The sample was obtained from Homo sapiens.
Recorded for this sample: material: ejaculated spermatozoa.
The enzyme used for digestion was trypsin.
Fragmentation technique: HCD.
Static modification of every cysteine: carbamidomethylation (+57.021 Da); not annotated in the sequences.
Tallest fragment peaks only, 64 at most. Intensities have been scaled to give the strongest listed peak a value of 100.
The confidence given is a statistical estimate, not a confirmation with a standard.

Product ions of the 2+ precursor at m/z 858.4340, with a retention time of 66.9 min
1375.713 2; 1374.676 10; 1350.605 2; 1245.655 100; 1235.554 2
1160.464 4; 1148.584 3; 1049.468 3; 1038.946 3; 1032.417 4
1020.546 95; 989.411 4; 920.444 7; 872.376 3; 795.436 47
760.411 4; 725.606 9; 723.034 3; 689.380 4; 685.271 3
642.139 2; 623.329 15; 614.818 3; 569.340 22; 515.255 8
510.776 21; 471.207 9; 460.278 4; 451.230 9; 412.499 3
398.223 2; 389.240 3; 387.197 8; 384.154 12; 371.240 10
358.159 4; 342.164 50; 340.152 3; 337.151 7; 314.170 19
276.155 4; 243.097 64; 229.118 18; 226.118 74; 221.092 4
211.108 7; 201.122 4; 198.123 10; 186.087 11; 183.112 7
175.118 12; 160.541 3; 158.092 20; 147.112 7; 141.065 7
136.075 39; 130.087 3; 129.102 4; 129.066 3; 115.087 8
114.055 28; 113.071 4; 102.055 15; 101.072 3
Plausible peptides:
- (ac)-AEVEPQPQPEPTPVR, 99%
Modified residues: acetylation on the N-terminus
Share of listed intensity explained: 75%
Cleavages seen: 9 of 14
From protein: Glyceraldehyde-3-phosphate dehydrogenase, testis-specific (GAPDHS, O14556)
Location: 34-48
Species: Homo sapiens
Neutral mass: 1714.853 Da
Residues whose order the peaks leave open: P5-Q6, P7-Q8, P9-E10, P11-T12, P13-V14
Fragment ions:
1245.655 y11
1020.546 y9
226.118 int. PQ
243.097 b2
342.164 b3
795.436 y7
114.055 b1
569.340 y5
510.776 y9^2
158.092 y1-NH3
314.170 a3
229.118 int. EV
102.055 imm(E)
623.329 y11^2
175.118 y1
371.240 y3
198.123 int. PQ-CO
451.230 int. PQPQ
471.207 b4
211.108 int. EV-H2O
358.159 int. EVE
201.122 int. EV-CO
614.818 y11-NH3^2
101.072 imm(Q)
340.152 int. EVE-H2O
398.223 y7^2